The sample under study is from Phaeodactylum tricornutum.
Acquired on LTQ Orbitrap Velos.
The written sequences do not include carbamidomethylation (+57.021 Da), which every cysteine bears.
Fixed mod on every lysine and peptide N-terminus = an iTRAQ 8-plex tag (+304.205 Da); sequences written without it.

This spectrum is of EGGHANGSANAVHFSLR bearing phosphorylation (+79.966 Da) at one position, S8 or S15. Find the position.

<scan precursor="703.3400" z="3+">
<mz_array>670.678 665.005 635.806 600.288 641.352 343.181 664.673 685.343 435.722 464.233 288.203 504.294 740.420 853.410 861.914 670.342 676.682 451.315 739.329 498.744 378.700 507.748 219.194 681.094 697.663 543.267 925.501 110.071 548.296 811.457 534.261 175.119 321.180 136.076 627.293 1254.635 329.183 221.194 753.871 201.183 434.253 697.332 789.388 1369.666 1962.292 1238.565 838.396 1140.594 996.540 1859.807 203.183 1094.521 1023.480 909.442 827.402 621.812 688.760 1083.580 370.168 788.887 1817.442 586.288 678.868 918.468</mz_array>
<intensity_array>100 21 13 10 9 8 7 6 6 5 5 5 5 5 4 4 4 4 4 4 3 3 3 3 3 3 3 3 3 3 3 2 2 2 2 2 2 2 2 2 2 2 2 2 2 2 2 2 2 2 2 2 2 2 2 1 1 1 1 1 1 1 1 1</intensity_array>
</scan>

The fragment evidence, b10(2+) at 600.288, b11(2+) at 635.806 and y5 at 739.329, agrees with S15 but not with S8. The site is S15, and the peptide is written EGGHANGSANAVHFS(ph)LR.

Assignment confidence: high
Peak annotations:
670.678 prec-H3PO4(3+)
635.806 b11(2+)
600.288 b10(2+)
641.352 y5-H3PO4
343.181 b4(2+)
435.722 b6(2+)
464.233 b7(2+)
288.203 y2
504.294 y4-H3PO4
740.420 y6-H3PO4
853.410 b6-NH3
861.914 b15-H3PO4(2+)
739.329 y5
498.744 b8-H2O(2+)
378.700 b5(2+)
507.748 b8(2+)
697.663 prec-NH3(3+)
543.267 b9(2+)
925.501 y8-H3PO4
110.071 imm(H)
548.296 b3
811.457 y7-H3PO4
534.261 b9-H2O(2+)
175.119 y1
321.180 y5-H3PO4(2+)
627.293 b11-NH3(2+)
1254.635 y12-H3PO4
753.871 b13(2+)
434.253 b1
697.332 prec-H2O(3+)
789.388 y16-H3PO4(2+) iso1
1369.666 b12
1238.565 y11
838.396 y6
1140.594 y11-H3PO4
996.540 y9-H3PO4
1094.521 y9
1023.480 y8
827.402 b14(2+)
370.168 y5(2+)
788.887 y16-H3PO4(2+)